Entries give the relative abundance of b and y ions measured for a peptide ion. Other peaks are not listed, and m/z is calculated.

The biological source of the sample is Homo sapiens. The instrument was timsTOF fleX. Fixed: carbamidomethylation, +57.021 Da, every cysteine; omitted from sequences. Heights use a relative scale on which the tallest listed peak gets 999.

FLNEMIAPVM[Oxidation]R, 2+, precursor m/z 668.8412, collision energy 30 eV
375.203	314	b3
504.245	798	b4
518.276	528	y4
589.313	999	y5
635.286	289	b5
702.397	383	y6
748.370	283	b6
819.407	163	b7
833.437	540	y7
962.480	427	y8
1076.523	886	y9

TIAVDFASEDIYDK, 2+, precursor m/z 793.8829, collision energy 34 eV
215.139	999	b2
500.271	704	b5
647.340	340	b6
718.377	636	b7
782.357	681	y6
869.389	114	y7
940.426	511	y8
1087.494	307	y9
1202.521	624	y10
1301.590	261	y11
1372.627	238	y12

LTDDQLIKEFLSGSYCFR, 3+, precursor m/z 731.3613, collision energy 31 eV
495.229	928	y8++
573.251	454	b5
602.316	999	b10++
645.281	242	y4
730.885	575	b13++
732.313	525	y5
753.874	504	y12++
789.335	596	y6
799.420	555	b7
810.416	303	y13++
876.367	242	y7
931.959	141	y15++
989.451	656	y8
989.472	999	y16++
1039.996	737	y17++
1056.557	464	b9
1136.519	293	y9
1203.626	111	b10
1393.657	545	y11

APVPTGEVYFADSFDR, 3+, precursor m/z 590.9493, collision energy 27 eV
429.193	500	y7++
437.214	389	y3
466.266	206	b5
510.725	619	y8++
524.246	396	y4
639.273	912	y5
652.330	682	b7
710.310	999	y6
751.398	380	b8
752.341	595	y13++
857.379	666	y7
914.462	412	b9
1020.442	182	y8
1061.530	706	b10
1132.567	412	b11

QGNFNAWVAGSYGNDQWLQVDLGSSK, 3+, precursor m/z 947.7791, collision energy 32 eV
473.764	797	y9++
491.282	701	y5
561.242	321	b5
606.309	832	y6
632.279	226	b6
688.346	547	y12++
705.378	583	y7
773.878	250	y14++
818.358	666	b7
833.436	749	y8
855.410	678	y15++
917.426	714	b8
927.437	999	y17++
946.520	487	y9
962.955	606	y18++
988.464	392	b9
1012.490	630	y19++
1132.517	119	b11
1132.600	238	y10
1260.658	345	y11
1489.728	690	y13

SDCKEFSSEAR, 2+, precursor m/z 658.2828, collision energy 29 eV
363.097	799	b3
462.231	999	y4
549.263	569	y5
620.234	983	b5
696.331	676	y6
767.303	384	b6
825.374	615	y7
941.367	430	b8
953.469	323	y8
1070.410	507	b9

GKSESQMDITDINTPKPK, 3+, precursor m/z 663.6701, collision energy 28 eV
342.706	999	y6++
399.248	980	y7++
432.182	786	b8++
469.313	712	y4
488.724	749	b9++
539.248	555	b10++
617.289	657	b6
684.404	814	y6
760.849	240	b14++
797.488	389	y7
858.927	666	y15++
863.356	426	b8
912.515	342	y8
976.440	509	b9
1013.563	361	y9
1192.515	574	b11
1241.674	92	y11

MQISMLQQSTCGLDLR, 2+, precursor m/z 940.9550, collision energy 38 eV
260.106	726	b2
373.190	94	b3
403.230	219	y3
460.222	546	b4
573.336	445	y5
591.263	554	b5
704.347	187	b6
733.366	515	y6
832.406	453	b7
834.414	515	y7
921.446	999	y8
960.464	343	b8
1047.496	359	b9
1049.504	398	y9
1148.544	406	b10
1177.563	460	y10
1290.647	281	y11
1308.574	258	b11
1421.688	70	y12
1508.720	211	y13

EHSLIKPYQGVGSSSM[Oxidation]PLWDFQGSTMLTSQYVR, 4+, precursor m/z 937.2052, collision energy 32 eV
437.251	289	y3
499.260	429	y8++
549.784	443	y9++
565.309	302	y4
580.309	500	b5
621.811	401	y11++
626.838	457	b11++
652.341	703	y5
685.840	246	y12++
698.865	436	b13++
708.404	338	b6
742.381	77	b14++
753.389	999	y6
759.375	500	y13++
816.888	436	y14++
859.414	492	b16++
866.473	619	y7
909.928	267	y15++
964.483	176	b18++
997.514	577	y8
1014.996	492	y17++
1057.522	394	b19++
1098.561	310	y9
1242.615	77	y11
1252.599	352	b22++
1252.668	63	b11
1281.110	331	b23++
1325.617	366	y24++
1440.670	267	b26++
1517.742	331	y13

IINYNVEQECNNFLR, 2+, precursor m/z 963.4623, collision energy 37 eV
341.218	565	b3
504.282	696	b4
618.325	575	b5
663.357	504	y5
717.393	616	b6
823.388	999	y6
846.436	504	b7
952.431	323	y7
974.494	333	b8
1080.489	474	y8
1103.537	474	b9
1209.532	484	y9
1308.600	434	y10
1377.610	202	b11
1422.643	91	y11

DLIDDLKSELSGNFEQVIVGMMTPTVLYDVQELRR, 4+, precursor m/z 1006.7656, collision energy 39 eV
572.256	488	b5
596.328	399	y9++
685.340	309	b6
700.849	247	b13++
744.912	370	y12++
774.383	326	b14++
795.436	303	y13++
800.474	449	y6
838.904	219	b15++
860.956	376	y14++
900.467	393	b8
902.934	606	b16++
926.476	376	y15++
952.468	903	b17++
954.987	999	y16++
1004.521	713	y17++
1009.010	550	b18++
1058.544	494	b19++
1061.063	842	y18++
1078.564	466	y8
1087.055	404	b20++
1110.598	376	y19++
1142.594	157	b10
1152.575	376	b21++
1174.627	382	y20++
1229.626	51	b11
1239.148	247	y21++
1676.801	270	b15

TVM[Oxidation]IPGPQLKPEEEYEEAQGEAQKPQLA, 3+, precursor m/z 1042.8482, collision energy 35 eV
348.159	999	b3
428.250	416	y4
461.243	308	b4
535.285	466	y10++
556.345	383	y5
635.325	483	y12++
684.404	491	y6
755.441	483	y7
864.929	450	b15++
884.484	566	y8
929.451	358	b16++
941.505	674	y9
953.512	266	b9
1029.490	241	b18++
1069.564	175	y10
1093.520	608	b19++
1186.552	516	b21++
1222.070	608	b22++
1286.100	383	b23++
1333.651	383	y24++
1350.147	483	b24++
1390.193	250	y25++
1463.711	674	y26++